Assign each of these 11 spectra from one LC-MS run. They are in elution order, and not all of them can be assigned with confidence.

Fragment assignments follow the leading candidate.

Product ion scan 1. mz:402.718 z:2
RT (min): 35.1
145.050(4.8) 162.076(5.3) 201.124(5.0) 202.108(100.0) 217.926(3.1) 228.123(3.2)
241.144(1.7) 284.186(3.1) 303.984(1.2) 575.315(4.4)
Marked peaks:
ion	m/z
a2+	201.12
y5+	575.32
Suggested sequence: DLSEIAR isolated at M+1
Match probability: 55%

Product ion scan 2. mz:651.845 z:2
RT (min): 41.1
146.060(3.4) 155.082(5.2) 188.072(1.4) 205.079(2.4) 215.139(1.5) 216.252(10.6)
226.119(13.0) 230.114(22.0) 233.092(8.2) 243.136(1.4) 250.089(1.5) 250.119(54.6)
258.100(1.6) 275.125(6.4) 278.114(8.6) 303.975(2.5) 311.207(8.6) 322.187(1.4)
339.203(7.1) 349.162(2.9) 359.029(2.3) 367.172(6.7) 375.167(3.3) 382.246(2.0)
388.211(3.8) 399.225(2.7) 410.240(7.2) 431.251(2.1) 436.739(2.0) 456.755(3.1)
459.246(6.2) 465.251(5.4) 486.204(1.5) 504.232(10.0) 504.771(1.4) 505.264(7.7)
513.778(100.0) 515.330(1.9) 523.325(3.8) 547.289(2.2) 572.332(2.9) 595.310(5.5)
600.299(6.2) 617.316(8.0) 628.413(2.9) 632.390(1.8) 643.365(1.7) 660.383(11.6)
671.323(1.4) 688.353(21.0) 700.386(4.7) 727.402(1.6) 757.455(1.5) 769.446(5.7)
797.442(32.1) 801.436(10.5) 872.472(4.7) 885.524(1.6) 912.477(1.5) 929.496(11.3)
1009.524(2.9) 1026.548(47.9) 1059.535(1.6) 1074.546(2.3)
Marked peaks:
ion	m/z
y5+	628.41
y4+	515.33
y7+	885.52
y6+	757.46
Suggested sequence: SSAGNQELQVIR isolated at M+1
Match probability: 55%

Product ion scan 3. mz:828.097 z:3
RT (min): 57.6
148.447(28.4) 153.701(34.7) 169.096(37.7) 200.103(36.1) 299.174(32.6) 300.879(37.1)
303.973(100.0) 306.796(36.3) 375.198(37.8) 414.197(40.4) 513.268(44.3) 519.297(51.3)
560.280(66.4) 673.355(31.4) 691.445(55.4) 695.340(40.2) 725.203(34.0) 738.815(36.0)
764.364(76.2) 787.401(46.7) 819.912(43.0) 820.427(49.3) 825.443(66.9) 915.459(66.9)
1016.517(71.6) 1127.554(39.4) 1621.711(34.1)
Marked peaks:
ion	m/z
y9+	1016.52
y8+	915.46
b9+	825.44
y5+	560.28
y7+	787.40
internal PASSAV	513.27
y16-H2O++	819.91
internal AVEN	414.20
b8-NH3+	695.34
y10-NH3+	1127.55
y3+	375.20
internal PA	169.10
b3+	200.10
b4+	299.17
y6+	673.36
Suggested sequence: GAAVENAVIPASSAVQTQNINANNK isolated at M+1
Match probability: 90%
Matched intensity: 55%
Backbone bonds with an ion: 9 of 24
Protein match: C-terminal binding protein 2, like isoform X1 (ctbp2l, A0AC58GZD4)
Location: 432-456

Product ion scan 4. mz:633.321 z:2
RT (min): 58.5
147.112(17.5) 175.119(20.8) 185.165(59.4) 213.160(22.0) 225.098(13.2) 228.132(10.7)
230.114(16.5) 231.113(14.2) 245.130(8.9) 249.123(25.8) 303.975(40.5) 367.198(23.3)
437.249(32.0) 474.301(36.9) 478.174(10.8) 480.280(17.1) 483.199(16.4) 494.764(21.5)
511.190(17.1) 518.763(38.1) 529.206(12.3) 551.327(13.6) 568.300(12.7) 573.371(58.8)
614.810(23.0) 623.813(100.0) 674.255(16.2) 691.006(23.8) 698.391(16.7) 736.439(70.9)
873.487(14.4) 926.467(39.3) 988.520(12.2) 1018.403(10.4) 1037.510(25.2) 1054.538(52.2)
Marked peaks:
ion	m/z
p-H2O++	623.81
y6+	736.44
internal VL-CO	185.17
y5+	573.37
y4+	474.30
y7++	437.25
a2+	249.12
internal VL	213.16
y8++	494.76
y1+	175.12
b4-H2O+	511.19
b5-H2O+	674.26
y7+	873.49
y9++	568.30
b4+	529.21
y8+	988.52
Suggested sequence: EFDHYVSVLR isolated at M+1
Match probability: 99%
Matched intensity: 55%
Backbone bonds with an ion: 7 of 9
Protein match: N(G),N(G)-dimethylarginine dimethylaminohydrolase 1 (ddah1, Q6NUW4)
Location: 29-38

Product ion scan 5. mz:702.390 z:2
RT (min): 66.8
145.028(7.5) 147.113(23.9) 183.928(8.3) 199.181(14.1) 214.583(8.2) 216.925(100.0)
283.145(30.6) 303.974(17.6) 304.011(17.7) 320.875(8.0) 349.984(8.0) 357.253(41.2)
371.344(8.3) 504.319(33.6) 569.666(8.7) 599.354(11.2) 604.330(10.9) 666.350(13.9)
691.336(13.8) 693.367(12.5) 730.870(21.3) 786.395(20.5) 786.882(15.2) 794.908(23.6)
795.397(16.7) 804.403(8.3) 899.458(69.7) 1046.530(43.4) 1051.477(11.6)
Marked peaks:
ion	m/z
b8+	899.46
b9+	1046.53
y3+	357.25
y4+	504.32
y1+	147.11
b5+	599.35
Suggested sequence: RSLEIGQDFPLK isolated at M+1
Match probability: 85%
Matched intensity: 35%
Backbone bonds with an ion: 4 of 11
Protein match: Regulator of G-protein signaling 9-binding protein (si:ch73-167i17.6, A0A8M2BH52)
Location: 95-106

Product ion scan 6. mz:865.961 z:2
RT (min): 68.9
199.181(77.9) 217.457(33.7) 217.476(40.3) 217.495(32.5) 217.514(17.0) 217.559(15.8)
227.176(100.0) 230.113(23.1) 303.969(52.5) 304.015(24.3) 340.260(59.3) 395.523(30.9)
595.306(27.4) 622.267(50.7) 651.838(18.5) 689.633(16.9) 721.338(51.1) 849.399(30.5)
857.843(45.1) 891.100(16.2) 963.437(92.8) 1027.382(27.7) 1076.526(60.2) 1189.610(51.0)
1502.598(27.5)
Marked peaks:
ion	m/z
b2+	227.18
y7+	963.44
a2+	199.18
y8+	1076.53
y9+	1189.61
y9++	595.31
Suggested sequence: LIEANLLQC[Carbamidomethyl]KPM[Oxidation]QR isolated at M+1
Match probability: 75%

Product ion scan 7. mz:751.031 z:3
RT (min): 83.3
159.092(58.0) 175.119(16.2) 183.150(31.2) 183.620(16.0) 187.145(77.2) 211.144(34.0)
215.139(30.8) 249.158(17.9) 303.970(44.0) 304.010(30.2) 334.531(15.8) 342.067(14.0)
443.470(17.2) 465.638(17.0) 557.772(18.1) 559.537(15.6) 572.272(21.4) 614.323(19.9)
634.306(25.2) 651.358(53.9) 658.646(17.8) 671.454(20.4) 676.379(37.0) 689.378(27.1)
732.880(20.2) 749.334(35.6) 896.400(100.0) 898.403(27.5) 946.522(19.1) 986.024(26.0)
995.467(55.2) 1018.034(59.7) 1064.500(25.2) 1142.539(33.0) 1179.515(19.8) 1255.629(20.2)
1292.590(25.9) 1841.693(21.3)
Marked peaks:
ion	m/z
y8+	896.40
b10+	995.47
y7+	749.33
b11+	1142.54
b9+	898.40
y6+	634.31
b12+	1255.63
Suggested sequence: VSM[Oxidation]ELGGHAPFIVFDSADVDK isolated at M+1
Match probability: 90%
Matched intensity: 25%
Backbone bonds with an ion: 7 of 20
Protein match: Succinate-semialdehyde dehydrogenase (aldh5a1, A0A0R4IIB7)
Location: 291-311

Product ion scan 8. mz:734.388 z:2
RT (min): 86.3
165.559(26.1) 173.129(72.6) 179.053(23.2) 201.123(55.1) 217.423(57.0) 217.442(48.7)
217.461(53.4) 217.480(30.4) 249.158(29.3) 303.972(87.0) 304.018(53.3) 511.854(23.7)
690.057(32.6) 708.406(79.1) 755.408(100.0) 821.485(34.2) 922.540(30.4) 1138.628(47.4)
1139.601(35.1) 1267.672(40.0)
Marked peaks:
ion	m/z
y6+	708.41
a2+	173.13
b2+	201.12
y10+	1138.63
y11+	1267.67
y7+	821.49
y8+	922.54
Suggested sequence: SLEDTTIVFSSLR
Match probability: 90%
Matched intensity: 37%
Backbone bonds with an ion: 5 of 12
Protein match: Nectin 1b (nectin1b, B0JYH6)
Location: 144-156

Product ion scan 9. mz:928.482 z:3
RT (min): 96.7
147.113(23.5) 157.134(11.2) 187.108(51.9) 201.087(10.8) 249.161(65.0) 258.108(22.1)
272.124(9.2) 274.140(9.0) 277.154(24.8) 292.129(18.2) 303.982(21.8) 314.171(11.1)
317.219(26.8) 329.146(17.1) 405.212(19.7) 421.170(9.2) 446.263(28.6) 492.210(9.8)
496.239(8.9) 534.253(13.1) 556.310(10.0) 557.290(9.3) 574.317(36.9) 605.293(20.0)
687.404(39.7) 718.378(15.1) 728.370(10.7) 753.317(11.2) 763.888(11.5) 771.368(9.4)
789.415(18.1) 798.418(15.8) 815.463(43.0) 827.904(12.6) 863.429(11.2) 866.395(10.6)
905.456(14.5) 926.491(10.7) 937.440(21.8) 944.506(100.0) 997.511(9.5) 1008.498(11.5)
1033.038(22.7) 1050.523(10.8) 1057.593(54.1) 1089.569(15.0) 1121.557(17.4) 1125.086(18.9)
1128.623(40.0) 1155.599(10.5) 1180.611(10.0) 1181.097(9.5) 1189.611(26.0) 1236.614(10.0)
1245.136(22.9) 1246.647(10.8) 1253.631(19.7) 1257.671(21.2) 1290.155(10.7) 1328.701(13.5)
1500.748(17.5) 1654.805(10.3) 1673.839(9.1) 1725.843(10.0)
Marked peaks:
ion	m/z
y8+	944.51
a2+	249.16
y9+	1057.59
y7+	815.46
y10+	1128.62
y6+	687.40
y5+	574.32
y4+	446.26
y3+	317.22
y23++	1189.61
b2+	277.15
y1+	147.11
y24-NH3++	1245.14
y20++	1033.04
internal QE	258.11
y11+	1257.67
b5+	605.29
b3+	405.21
y24++	1253.63
y22++	1125.09
internal YQ	292.13
b7+	789.42
y14+	1500.75
internal QEA	329.15
b6+	718.38
y21++	1089.57
y17++	905.46
y12+	1328.70
b4+	534.25
b16++	827.90
b17++	863.43
internal EAL	314.17
internal EA	201.09
y8-H2O+	926.49
b16+	1654.81
y23-H2O++	1180.61
y5-H2O+	556.31
b17+	1725.84
internal YQEA	492.21
y19++	997.51
y23-NH3++	1181.10
y5-NH3+	557.29
internal AEA	272.12
internal YQE	421.17
Suggested sequence: LYQEALALAHTAGDAEAIEQLQEGLK isolated at M+1
Match probability: 99%
Matched intensity: 77%
Backbone bonds with an ion: 19 of 25
Protein match: Tetratricopeptide repeat protein 19, mitochondrial (ttc19, A4QP73)
Location: 358-383

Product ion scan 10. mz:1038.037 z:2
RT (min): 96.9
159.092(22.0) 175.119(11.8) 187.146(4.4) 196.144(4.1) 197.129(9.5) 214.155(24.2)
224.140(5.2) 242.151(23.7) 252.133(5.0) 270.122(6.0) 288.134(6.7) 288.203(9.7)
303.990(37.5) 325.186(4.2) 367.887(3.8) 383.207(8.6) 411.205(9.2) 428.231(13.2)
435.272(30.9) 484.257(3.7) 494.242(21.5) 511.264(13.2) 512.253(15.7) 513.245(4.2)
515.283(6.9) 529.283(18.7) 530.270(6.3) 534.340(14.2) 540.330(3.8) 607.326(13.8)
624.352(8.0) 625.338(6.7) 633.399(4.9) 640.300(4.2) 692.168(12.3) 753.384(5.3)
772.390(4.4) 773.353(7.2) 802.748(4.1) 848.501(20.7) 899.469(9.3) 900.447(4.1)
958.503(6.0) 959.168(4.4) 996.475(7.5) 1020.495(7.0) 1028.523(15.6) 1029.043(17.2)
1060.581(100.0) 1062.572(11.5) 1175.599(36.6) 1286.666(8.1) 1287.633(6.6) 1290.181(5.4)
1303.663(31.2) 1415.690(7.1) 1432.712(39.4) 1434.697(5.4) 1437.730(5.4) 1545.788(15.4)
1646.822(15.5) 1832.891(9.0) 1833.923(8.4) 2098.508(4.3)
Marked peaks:
ion	m/z
y9+	1060.58
y12+	1432.71
y10+	1175.60
y11+	1303.66
y3+	435.27
a2+	214.16
b2+	242.15
immonium W	159.09
y7+	848.50
b4+	529.28
b4-NH3+	512.25
p-H2O++	1028.52
y14+	1646.82
y13+	1545.79
y4+	534.34
b4-H2O+	511.26
b3+	428.23
y1+	175.12
y2+	288.20
b7+	899.47
b3-NH3+	411.21
b5-H2O+	624.35
b8-H2O+	996.48
y12-NH3+	1415.69
b5-NH3+	625.34
internal WT	288.13
internal WT-H2O	270.12
b6-H2O+	753.38
b2-H2O+	224.14
y5+	633.40
Suggested sequence: QIWTLEQDPDSQVVFLR isolated at M+1
Match probability: 99%
Matched intensity: 67%
Backbone bonds with an ion: 13 of 16
Protein match: Fascin (fscn2a, A0A8M6YWM1)
Location: 44-60

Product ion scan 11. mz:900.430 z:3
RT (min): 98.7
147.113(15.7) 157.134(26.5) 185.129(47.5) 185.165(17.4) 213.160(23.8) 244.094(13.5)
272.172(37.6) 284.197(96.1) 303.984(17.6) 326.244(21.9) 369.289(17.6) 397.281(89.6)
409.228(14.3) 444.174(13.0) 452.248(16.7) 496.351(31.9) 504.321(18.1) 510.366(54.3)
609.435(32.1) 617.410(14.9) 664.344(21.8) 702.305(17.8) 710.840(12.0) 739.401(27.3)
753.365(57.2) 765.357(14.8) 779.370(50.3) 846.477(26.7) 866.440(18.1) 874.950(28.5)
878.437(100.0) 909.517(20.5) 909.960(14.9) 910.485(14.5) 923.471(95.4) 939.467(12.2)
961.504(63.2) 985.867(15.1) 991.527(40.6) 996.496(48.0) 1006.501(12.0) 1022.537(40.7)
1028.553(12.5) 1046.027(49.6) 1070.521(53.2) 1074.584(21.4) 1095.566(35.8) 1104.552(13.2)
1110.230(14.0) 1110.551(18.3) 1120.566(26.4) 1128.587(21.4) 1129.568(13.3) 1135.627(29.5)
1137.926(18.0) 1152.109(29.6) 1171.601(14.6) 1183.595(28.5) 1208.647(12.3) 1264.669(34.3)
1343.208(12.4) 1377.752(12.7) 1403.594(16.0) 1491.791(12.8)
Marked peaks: nothing assigned
Suggested sequence: unassigned

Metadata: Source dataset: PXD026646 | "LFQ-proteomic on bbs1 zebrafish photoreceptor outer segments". organism=Danio rerio. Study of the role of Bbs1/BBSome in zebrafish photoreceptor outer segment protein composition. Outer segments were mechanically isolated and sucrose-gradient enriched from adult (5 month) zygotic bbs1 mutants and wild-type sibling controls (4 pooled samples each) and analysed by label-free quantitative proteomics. Recorded for this sample: material: photoreceptor outer segments (retina); genotype: wild type sibling; time: adult, 5 months; extract: sucrose gradient enriched outer segments. Digestion: trypsin. Spectra were recorded on Q Exactive HF using HCD fragmentation.